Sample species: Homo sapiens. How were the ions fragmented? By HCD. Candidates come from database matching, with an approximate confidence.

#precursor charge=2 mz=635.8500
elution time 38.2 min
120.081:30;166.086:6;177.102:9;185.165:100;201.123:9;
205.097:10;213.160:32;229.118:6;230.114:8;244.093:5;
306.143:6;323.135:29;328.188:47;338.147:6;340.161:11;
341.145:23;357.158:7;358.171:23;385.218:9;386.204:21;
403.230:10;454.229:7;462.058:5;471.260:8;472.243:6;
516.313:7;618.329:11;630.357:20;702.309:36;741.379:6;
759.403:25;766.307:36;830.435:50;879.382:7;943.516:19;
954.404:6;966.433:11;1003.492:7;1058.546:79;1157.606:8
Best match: LVDLAENIQQK (90%)
Mods: none | Mass error: -5.8 ppm | Backbone bonds with an ion: 8 of 10 | Organism: Homo sapiens | Order not fixed by the main ion series: Q9-K11
Annotated peaks: a2 = 185.165, DL-CO internal = 201.123, b2 = 213.160, DL internal = 229.118, EN internal = 244.093, b3 = 328.188, y3-H2O = 385.218, y3-NH3 = 386.204, y3 = 403.230, y4 = 516.313, y5 = 630.357, y6 = 759.403, y7 = 830.435, y8 = 943.516, y9 = 1058.546, y10 = 1157.606